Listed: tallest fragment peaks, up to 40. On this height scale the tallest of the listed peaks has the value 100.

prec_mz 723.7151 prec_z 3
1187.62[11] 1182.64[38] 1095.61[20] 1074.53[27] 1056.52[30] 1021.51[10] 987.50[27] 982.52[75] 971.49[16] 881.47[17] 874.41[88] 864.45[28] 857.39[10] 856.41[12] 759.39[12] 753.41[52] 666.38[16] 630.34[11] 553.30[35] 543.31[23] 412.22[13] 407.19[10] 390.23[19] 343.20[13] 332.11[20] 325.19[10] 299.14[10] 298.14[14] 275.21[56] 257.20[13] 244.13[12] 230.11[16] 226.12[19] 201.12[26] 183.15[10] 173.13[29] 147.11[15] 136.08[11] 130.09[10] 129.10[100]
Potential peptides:
#1 KVDSLSEDISLTQSIYDKK: 0.99
PTMs: none; Chemical formula: C94H157N23O35; Calculated monoisotopic mass: 2168.1212 Da; Mass error: +1.0 ppm; Share of listed intensity explained: 94%; Measured neutral mass: 2168.123 Da; Order not fixed by the main ion series: K1-V2, S4-L5
Annotated peaks:
129.10: y1-H2O
874.41: b8
982.52: y8
275.21: y2
753.41: y6
1182.64: y10
553.30: y4
1056.52: b10-H2O
173.13: SL-CO internal
864.45: y7-NH3
1074.53: b10
987.50: b9
201.12: SL internal
543.31: b5
332.11: SED internal
1095.61: y9
390.23: y3
881.47: y7
666.38: y5
971.49: y17^2
230.11: TQ internal
147.11: y1
412.22: b4-H2O
343.20: b3
257.20: y2-H2O
759.39: b7
856.41: b8-H2O
244.13: DK internal
630.34: b6
136.08: imm(Y)
1187.62: b11
407.19: YDK internal
857.39: b8-NH3
325.19: b3-H2O
130.09: y1-NH3

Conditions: Source organism: Homo sapiens. The proteins had been digested by trypsin. Dissociation method: HCD.